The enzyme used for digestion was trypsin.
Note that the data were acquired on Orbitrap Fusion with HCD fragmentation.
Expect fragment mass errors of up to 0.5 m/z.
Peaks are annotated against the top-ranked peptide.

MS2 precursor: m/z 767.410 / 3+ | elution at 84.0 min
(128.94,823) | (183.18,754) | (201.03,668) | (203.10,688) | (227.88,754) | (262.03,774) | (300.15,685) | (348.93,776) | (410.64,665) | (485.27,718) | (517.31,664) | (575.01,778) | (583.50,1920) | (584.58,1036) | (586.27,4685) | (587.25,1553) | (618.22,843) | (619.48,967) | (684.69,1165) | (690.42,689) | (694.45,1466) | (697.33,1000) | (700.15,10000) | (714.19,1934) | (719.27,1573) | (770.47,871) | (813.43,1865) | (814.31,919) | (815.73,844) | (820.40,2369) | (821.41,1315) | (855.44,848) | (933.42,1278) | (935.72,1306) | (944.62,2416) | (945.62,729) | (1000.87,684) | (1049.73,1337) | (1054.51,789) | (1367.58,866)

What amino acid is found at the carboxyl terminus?
K, lysine.

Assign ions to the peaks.
y1-H2O: 128.94
b2: 203.10
b3: 300.15
y7^2: 410.64
y5: 618.22
b11^2: 619.48
b12^2: 684.69
y18^3: 700.15
y6: 719.27
y14^2: 815.73
y7: 820.40
y7 M+1: 821.41
y8: 933.42
y16^2: 944.62
y17^2: 1000.87
y18^2: 1049.73
b9: 1054.51
b12: 1367.58

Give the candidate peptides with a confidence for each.
SDPIQEIRDLAEITTLDRSK (prob. 0.99)

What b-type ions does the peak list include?
b2, b3, b9, b11 and b12.

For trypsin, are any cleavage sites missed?
Number missed: 2, directly after R8 and R18.